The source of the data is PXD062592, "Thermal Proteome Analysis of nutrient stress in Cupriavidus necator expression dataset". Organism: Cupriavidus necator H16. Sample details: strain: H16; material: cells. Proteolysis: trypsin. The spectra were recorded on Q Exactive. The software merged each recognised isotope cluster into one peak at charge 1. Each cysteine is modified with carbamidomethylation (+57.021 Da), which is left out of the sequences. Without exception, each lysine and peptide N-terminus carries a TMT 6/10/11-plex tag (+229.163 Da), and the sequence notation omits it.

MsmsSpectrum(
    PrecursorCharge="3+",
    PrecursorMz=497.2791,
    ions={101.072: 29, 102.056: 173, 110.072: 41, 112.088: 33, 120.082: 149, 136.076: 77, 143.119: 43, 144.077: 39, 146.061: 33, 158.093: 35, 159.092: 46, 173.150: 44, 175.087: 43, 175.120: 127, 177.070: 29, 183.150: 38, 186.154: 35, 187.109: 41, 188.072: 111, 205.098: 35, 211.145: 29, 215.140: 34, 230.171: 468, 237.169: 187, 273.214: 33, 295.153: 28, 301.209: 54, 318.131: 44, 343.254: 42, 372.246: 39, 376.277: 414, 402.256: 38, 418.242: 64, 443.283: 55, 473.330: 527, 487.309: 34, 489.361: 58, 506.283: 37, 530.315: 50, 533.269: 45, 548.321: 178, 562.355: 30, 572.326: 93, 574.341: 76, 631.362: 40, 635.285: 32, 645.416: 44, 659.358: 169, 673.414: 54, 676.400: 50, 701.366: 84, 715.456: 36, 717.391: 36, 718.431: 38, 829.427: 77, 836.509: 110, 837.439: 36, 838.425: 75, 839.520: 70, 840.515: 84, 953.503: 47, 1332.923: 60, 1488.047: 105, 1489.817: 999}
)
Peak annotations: p 1489.82, cleaved tag 230.17, y4 548.32, immonium E 102.06, y1 175.12, b4 572.33, b5 701.37, b7 829.43, immonium Y 136.08, b3 443.28, b1 301.21, b2 372.25, y6 718.43, y1-17 158.09, a1 273.21, immonium R-17 112.09
Proposed peptides:
1. AAAEEAGLPLYR (0.90)
Precursor error: +1.0 ppm | Protein match: Enolase (eno, Q0KCE2) | Organism: Cupriavidus necator | Order not shown by the fragments: P9-Y11